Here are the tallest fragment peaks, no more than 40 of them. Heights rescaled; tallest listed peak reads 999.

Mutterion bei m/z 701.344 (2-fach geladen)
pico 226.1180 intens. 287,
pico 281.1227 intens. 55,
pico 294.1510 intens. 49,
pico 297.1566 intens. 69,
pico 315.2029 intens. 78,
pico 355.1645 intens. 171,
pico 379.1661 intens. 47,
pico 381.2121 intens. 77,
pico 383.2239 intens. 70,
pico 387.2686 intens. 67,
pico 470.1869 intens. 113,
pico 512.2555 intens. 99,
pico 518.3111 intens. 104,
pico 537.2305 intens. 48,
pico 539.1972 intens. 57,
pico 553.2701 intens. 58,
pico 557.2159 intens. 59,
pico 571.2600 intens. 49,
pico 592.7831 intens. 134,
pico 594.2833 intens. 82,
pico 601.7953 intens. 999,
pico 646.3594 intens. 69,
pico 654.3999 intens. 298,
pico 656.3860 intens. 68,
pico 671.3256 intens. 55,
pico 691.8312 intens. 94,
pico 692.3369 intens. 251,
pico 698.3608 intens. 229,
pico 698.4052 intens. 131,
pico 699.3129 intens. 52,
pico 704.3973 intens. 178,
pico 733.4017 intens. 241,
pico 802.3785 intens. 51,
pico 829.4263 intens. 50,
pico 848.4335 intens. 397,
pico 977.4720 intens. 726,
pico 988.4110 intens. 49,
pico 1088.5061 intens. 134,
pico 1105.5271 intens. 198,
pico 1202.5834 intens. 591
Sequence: QAPQEDSQMLVR
Estimated probability: 0.50
Next best: QAPQEDSQMIVR (confidence 0.50)
Measured neutral mass: 1400.673 Da
Peak labels for the leading candidate:
| m/z | ion |
|---|---|
| 226.12 | internal-PQ |
| 297.16 | b_3 |
| 387.27 | y_3 |
| 470.19 | internal-PQED |
| 518.31 | y_4 |
| 537.23 | b_5-NH3 |
| 553.27 | y_9 2+ |
| 557.22 | internal-PQEDS |
| 592.78 | y_10-H2O 2+ |
| 601.80 | y_10 2+ |
| 692.34 | parent-H2O 2+ |
| 733.40 | y_6 |
| 848.43 | y_7 |
| 977.47 | y_8 |
| 1088.51 | y_9-NH3 |
| 1105.53 | y_9 |
| 1202.58 | y_10 |

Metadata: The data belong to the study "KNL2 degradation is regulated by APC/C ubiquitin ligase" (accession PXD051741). Species: Arabidopsis thaliana. The digestion used trypsin. MS instrument: maXis.